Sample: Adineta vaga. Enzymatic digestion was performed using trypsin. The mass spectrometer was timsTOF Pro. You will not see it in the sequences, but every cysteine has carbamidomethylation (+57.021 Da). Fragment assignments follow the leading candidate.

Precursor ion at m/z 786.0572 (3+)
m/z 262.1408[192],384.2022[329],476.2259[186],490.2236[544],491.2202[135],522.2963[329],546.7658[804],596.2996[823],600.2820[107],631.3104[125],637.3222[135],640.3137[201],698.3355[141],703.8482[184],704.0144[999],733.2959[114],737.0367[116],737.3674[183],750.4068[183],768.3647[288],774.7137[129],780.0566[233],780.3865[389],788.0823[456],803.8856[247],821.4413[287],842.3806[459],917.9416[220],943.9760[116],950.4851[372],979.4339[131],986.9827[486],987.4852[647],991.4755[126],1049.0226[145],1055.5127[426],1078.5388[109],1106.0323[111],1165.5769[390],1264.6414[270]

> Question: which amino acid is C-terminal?
Lysine [K].

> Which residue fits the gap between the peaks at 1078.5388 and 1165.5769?
A gap of 87.0381 fits serine (S), residue mass 87.0320.

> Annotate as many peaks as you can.
y(2): 262.1408
y(4): 522.2963
y(5): 637.3222
y(6): 750.4068
y(7): 821.4413
y(8): 950.4851
y(9): 1078.5388
y(10): 1165.5769
y(11): 1264.6414
y(17)^2: 986.9827
y(18)^2: 1055.5127
y(18)^3: 704.0144
y(19)^3: 737.0367
b(3): 384.2022
b(5): 600.2820
b(7): 842.3806
b(8): 979.4339
b(8)^2: 490.2236
b(9)^2: 546.7658
b(10)^2: 596.2996
b(12)^2: 703.8482
b(13)^2: 768.3647
b(14)^2: 803.8856
b(16)^2: 917.9416
b(17)^2: 991.4755
b(11)-NH3^2: 631.3104
prec-H2O^3: 780.0566
prec-NH3^3: 780.3865
y(19)^3 13C: 737.3674
y(17)^2 13C: 987.4852

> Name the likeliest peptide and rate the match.
FVHSENQHLVSQEALDFLDK (confident)